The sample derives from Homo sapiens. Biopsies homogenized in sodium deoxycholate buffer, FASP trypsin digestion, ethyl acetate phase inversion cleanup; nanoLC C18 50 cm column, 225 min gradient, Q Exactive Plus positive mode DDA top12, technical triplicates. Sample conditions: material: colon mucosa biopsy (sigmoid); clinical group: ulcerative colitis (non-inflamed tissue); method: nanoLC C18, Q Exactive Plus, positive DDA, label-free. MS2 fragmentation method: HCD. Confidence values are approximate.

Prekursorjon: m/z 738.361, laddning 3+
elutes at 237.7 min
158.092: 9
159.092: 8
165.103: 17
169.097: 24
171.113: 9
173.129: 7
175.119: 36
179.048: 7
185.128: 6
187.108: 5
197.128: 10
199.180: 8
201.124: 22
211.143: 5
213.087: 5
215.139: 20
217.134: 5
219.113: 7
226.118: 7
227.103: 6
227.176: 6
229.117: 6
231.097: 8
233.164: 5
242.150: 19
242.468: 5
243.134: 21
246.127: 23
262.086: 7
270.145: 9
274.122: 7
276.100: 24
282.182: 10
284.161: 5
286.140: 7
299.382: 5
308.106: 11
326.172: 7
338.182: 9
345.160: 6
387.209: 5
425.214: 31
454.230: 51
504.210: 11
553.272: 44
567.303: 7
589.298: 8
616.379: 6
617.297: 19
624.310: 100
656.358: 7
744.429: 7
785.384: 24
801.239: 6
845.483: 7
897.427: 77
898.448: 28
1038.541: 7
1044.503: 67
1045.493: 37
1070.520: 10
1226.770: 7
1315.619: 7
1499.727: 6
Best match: LETC[Carbamidomethyl]LPALGDVFC[Carbamidomethyl]IAQSYR
Estimated confidence: 0.99
Formula: C97H153N25O30S2
Monoisotopic mass: 2212.0657 Da
Matched intensity: 70%
Bond coverage: 14 of 18
Source protein: Asparagine--tRNA ligase, cytoplasmic (NARS1, O43776)
Position in protein: 304-322
Organism: Homo sapiens
Observed mass: 2212.061 Da
Peak assignments:
158.092: 9 = y1-NH3
159.092: 8 = unassigned
165.103: 17 = unassigned
169.097: 24 = PA internal
171.113: 9 = LG internal
173.129: 7 = unassigned
175.119: 36 = y1
179.048: 7 = unassigned
185.128: 6 = AL internal
187.108: 5 = unassigned
197.128: 10 = unassigned
199.180: 8 = unassigned
201.124: 22 = unassigned
211.143: 5 = LP internal
213.087: 5 = ET-H2O internal
215.139: 20 = a2
217.134: 5 = unassigned
219.113: 7 = unassigned
226.118: 7 = unassigned
227.103: 6 = unassigned
227.176: 6 = unassigned
229.117: 6 = unassigned
231.097: 8 = ET internal
233.164: 5 = unassigned
242.150: 19 = ALG internal
242.468: 5 = unassigned
243.134: 21 = b2
246.127: 23 = C[Carbamidomethyl]L-CO internal
262.086: 7 = TC[Carbamidomethyl] internal
270.145: 9 = unassigned
274.122: 7 = C[Carbamidomethyl]L internal
276.100: 24 = unassigned
282.182: 10 = LPA internal
284.161: 5 = unassigned
286.140: 7 = LGD internal
299.382: 5 = unassigned
308.106: 11 = FC[Carbamidomethyl] internal
326.172: 7 = b3-H2O
338.182: 9 = y2
345.160: 6 = C[Carbamidomethyl]IA internal
387.209: 5 = unassigned
425.214: 31 = y3
454.230: 51 = PALGD internal
504.210: 11 = b4
553.272: 44 = y4
567.303: 7 = unassigned
589.298: 8 = a5
616.379: 6 = unassigned
617.297: 19 = b5
624.310: 100 = y5
656.358: 7 = unassigned
744.429: 7 = unassigned
785.384: 24 = b7
801.239: 6 = unassigned
845.483: 7 = unassigned
897.427: 77 = y7
898.448: 28 = unassigned
1038.541: 7 = unassigned
1044.503: 67 = y8
1045.493: 37 = unassigned
1070.520: 10 = b10
1226.770: 7 = unassigned
1315.619: 7 = y11
1499.727: 6 = y13